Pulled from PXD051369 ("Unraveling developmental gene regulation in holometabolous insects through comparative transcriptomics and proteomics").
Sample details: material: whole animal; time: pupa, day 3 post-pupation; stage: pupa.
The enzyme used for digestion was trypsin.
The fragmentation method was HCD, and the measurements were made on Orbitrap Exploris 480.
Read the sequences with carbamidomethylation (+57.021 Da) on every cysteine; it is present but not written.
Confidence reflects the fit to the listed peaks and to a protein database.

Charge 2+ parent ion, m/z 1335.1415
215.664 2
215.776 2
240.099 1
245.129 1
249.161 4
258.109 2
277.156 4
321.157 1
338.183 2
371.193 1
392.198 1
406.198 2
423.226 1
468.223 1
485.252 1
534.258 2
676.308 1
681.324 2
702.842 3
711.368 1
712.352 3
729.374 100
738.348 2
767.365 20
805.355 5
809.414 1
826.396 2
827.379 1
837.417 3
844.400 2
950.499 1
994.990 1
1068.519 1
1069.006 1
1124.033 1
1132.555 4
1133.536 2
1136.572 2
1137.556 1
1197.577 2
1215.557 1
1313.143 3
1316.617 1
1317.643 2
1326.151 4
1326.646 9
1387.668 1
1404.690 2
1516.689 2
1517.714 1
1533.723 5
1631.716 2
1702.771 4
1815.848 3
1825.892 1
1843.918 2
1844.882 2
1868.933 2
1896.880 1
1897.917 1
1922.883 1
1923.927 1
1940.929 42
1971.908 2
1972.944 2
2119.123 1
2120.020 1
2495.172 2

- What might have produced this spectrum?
  YLEQFGVIADEATTMRDPFFYR
Estimated probability: 99%

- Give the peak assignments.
  729.37 y5 | 1940.93 b17 | 767.37 y12²⁺ | 1326.65 precursor-H2O²⁺ M+1 | 1533.72 y12 | 1326.15 precursor-H2O²⁺ | 249.16 a2 | 1132.56 y19²⁺ | 277.16 b2 | 1702.77 y14-NH3 | 837.42 b7 | 1815.85 y15-NH3 | 702.84 y11²⁺ | 712.35 y5-NH3 | 406.20 b3 | 534.26 b4 | 844.40 y6 | 338.18 y2 | 1631.72 y13-NH3 | 1136.57 b10 | 258.11 int. EQ | 1404.69 y11 | 681.32 b5 | 1516.69 y12-NH3 | 738.35 b6 | 2495.17 b21 | 826.40 y6-H2O | 950.50 b8 | 1316.62 y10-NH3 | 392.20 int. PFF | 485.25 y3 | 245.13 int. PF | 468.22 y3-NH3 | 1215.56 y9-NH3 | 827.38 y6-NH3 | 1825.89 b16 | 240.10 int. EQ-H2O | 1124.03 y19-NH3²⁺ | 994.99 y17²⁺ | 1068.52 y18²⁺ | 321.16 y2-NH3 | 371.19 int. LEQ | 1922.88 b17-H2O

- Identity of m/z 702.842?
  The peak at m/z 702.842 comes from y11²⁺, that is, the last 11 residues (ATTMRDPFFYR), charge 2+.

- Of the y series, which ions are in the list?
  y2, y3, y5, y6, y11, y12, y17, y18 and y19.

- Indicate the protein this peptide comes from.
  Phenoloxidase subunit 2 (Q27452), residues 383 to 404; number of other genes with the same peptide: 2.

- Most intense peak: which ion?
  The ion y5 gives the peak at m/z 729.374; it corresponds to the last 5 residues (PFFYR), charge 1+.